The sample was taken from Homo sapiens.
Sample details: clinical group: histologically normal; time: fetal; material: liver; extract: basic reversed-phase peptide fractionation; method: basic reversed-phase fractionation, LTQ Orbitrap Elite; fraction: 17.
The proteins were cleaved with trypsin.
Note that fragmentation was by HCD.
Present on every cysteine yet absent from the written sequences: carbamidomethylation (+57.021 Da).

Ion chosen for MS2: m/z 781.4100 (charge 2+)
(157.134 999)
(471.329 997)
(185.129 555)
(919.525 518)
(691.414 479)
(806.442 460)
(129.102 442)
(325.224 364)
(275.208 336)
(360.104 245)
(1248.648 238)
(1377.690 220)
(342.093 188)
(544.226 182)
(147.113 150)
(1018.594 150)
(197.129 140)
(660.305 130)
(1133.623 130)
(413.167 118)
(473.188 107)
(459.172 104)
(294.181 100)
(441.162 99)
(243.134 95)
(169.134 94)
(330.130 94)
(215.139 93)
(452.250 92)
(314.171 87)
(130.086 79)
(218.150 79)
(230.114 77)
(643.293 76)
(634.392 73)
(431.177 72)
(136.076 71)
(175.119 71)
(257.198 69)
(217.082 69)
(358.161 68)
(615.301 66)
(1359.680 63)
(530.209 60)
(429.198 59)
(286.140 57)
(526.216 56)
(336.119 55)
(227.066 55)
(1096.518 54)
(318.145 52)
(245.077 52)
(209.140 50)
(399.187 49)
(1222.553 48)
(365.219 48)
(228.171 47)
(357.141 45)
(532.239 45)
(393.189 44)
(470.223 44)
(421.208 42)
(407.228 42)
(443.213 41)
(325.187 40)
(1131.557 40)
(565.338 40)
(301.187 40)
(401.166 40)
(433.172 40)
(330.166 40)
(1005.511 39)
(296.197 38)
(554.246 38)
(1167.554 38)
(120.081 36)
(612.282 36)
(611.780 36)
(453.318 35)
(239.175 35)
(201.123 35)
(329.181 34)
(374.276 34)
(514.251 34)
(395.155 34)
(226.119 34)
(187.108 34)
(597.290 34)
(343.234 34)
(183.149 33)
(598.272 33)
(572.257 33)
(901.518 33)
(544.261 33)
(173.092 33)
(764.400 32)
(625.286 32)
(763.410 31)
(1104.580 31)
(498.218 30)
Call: ALEDDVIDGYPVKK
Certainty: very strong
Modified residues: none
Calculated mass: 1560.8035 Da
Explained intensity: 78%
Peak annotations:
157.134 → a2+
471.329 → y4+
185.129 → b2+
919.525 → y8+
691.414 → y6+
806.442 → y7+
129.102 → y1-H2O+
325.224 → int. PVK
275.208 → y2+
360.104 → int. EDD
1248.648 → y11+
1377.690 → y12+
342.093 → int. EDD-H2O
544.226 → b5+
147.113 → y1+
1018.594 → y9+
197.129 → int. PV
1133.623 → y10+
473.188 → int. LEDD
459.172 → int. EDDV
243.134 → int. LE
169.134 → int. PV-CO
330.130 → int. DDV
215.139 → int. LE-CO
314.171 → b3+
130.086 → y1-NH3+
643.293 → b6+
634.392 → y5+
136.076 → imm Y
257.198 → y2-H2O+
217.082 → int. ED-CO
358.161 → int. LED
615.301 → a6+
1359.680 → y12-H2O+
429.198 → b4+
286.140 → int. IDG
526.216 → b5-H2O+
336.119 → int. DGY
227.066 → int. ED-H2O
318.145 → int. GYP
245.077 → int. ED
228.171 → int. VK
443.213 → int. DDVI
433.172 → int. DGYP
453.318 → y4-H2O+
374.276 → y3+
901.518 → y8-H2O+
625.286 → b6-H2O+